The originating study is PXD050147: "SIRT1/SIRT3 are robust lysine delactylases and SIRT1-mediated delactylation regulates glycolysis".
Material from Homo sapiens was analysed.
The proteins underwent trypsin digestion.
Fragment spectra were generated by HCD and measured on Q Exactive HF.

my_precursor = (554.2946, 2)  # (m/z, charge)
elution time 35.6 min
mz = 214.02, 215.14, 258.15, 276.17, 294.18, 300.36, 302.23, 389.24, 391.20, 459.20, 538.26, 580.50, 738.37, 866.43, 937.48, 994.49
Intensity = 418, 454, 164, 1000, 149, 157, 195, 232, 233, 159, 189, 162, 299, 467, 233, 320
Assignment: LGAGAK(+72.02)FDTR (medium)
Fragment annotation:
m/z 276.17: y2
m/z 391.20: y3
m/z 538.26: y4
m/z 738.37: y5
m/z 866.43: y7
m/z 937.48: y8
m/z 994.49: y9